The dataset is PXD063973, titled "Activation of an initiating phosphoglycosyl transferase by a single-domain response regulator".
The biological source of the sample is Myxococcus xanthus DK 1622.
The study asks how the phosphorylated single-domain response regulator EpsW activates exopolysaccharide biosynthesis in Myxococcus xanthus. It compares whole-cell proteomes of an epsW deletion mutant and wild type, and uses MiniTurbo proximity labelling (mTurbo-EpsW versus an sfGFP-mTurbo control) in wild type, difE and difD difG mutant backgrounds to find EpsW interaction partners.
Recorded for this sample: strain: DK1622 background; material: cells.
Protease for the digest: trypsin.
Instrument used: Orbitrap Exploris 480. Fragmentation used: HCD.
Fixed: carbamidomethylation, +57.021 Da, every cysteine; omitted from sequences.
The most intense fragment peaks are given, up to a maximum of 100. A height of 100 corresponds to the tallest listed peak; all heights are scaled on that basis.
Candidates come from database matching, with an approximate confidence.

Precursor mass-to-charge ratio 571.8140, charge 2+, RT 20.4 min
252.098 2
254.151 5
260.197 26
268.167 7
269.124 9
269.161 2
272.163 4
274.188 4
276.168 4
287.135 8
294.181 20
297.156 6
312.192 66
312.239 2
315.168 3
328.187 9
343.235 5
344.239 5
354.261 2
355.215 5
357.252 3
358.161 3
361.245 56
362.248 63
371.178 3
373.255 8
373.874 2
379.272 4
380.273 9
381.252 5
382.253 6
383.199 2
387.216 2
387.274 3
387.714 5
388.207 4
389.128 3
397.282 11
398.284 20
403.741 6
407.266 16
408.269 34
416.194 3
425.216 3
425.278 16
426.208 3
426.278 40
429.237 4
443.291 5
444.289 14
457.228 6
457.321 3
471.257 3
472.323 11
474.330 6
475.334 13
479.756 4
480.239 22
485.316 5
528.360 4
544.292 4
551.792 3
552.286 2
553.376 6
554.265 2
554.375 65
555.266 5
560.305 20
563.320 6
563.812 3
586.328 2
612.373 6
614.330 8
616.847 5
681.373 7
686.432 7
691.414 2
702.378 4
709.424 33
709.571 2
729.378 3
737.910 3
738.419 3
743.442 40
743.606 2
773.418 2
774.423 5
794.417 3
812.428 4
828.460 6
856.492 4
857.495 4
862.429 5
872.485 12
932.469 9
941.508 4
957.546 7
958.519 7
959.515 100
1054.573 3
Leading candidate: GQTFPPGTPLK (highly likely)
Chemical formula: C53H83N13O15; Mass error: +0.3 ppm; Explained intensity: 11%; Bonds covered: 6 of 10; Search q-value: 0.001; Protein match: DUF676 domain-containing protein (MXAN_6207, Q1CZ35); Neutral mass: 1141.613 Da; Stretches of unproven order: G1-Q2, P6-T8, L10-K11
Assigned peaks:
y2 260.197
b3-H2O 269.124
b3 287.135
y7++ 355.215
y3 357.252
b4-H2O 416.194
y6 612.373
y7-H2O 691.414
y7 709.424
y8 856.492
y8 isotope 857.495
y9 957.546